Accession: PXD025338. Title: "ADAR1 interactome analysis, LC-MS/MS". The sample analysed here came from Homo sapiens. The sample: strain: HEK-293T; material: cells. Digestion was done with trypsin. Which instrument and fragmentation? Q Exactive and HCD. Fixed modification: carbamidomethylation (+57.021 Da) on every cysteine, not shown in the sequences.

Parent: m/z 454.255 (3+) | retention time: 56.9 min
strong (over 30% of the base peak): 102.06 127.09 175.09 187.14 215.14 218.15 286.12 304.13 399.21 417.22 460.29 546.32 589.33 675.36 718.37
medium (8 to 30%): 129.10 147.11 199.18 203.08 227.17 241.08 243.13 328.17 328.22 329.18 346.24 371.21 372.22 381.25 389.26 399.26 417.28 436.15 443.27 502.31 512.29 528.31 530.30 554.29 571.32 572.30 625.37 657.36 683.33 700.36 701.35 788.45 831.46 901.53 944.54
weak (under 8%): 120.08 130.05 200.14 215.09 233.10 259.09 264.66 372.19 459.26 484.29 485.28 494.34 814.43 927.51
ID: AMTILLEEAK[+43.0058]AK
P(correct): 90%
Competing matches: none in contention
Molecular formula: C59H105N15O19S; Calculated monoisotopic mass: 1359.7432 Da; Explained intensity: 70%; Species: Homo sapiens
Ions assigned: imm E 102.06 | y1-18 129.10 | y1 147.11 | a2 175.09 | internal TI-28 187.14 | internal IL-28 199.18 | y2-18 200.14 | b2 203.08 | internal MT-18 215.09 | internal TI 215.14 | y2 218.15 | internal IL 227.17 | internal MT 233.10 | internal EE-18 241.08 | internal EE 259.09 | b3-18 286.12 | b3 304.13 | internal TIL 328.22 | internal EAK[+43.0058] 372.19 | y3-17 372.22 | b4-18 399.21 | b4 417.22 | internal MTIL 459.26 | y4 460.29 | a5 502.31 | b5-18 512.29 | b5 530.30 | y5-18 571.32 | b10^2+ 572.30 | y5 589.33 | b6-18 625.37 | y6-18 700.36 | y6-17 701.35 | y6 718.37 | y7-17 814.43 | y7 831.46 | y8-17 927.51 | y8 944.54